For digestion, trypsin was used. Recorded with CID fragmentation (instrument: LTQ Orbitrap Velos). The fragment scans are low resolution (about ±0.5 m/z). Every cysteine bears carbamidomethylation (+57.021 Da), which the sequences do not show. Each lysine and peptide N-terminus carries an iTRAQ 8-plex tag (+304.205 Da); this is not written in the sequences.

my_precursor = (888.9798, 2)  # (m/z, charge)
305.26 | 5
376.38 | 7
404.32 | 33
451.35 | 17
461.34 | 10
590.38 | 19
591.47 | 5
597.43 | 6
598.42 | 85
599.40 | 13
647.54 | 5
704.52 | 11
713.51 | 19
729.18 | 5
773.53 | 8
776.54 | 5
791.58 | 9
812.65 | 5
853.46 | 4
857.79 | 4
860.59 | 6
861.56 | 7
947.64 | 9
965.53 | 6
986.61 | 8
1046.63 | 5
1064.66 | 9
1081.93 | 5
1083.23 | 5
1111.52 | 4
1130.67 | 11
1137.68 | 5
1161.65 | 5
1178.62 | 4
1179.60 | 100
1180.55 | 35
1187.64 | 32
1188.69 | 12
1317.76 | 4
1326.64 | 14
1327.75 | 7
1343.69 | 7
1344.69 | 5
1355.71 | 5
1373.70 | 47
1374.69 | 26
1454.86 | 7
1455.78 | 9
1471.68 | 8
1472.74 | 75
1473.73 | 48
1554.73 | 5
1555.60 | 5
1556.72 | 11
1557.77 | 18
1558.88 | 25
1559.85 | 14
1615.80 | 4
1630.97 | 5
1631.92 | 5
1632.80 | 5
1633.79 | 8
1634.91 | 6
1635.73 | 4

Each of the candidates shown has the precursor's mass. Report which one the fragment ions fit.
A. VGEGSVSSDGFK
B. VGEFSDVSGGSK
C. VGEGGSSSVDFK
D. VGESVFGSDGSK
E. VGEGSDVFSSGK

Best fit: C
Matching b and y ions: 12 for A, 7 for B, 18 for C, 8 for D and 9 for E.

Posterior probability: 0.99
Peaks accounted for: b10 at 1179.60; y2 at 598.42; y11 at 1373.70; b10 iso1 at 1180.55; b1 at 404.32; y9 at 1187.64; y11 iso1 at 1374.69; b3 at 590.38; y3 at 713.51; y1 at 451.35; b11 at 1326.64; y2 iso1 at 599.40; y9 iso1 at 1188.69; b5 at 704.52; y8 at 1130.67; b2 at 461.34; b9 at 1064.66; b8-H2O at 947.64; b6 at 791.58; y6 at 986.61; b6-H2O at 773.53; a1 at 376.38; b11 iso1 at 1327.75; b7-H2O at 860.59; b8 at 965.53; b4 at 647.54; y11-H2O at 1355.71; b10-H2O at 1161.65; b9-H2O at 1046.63; b3 iso1 at 591.47; y4 at 812.65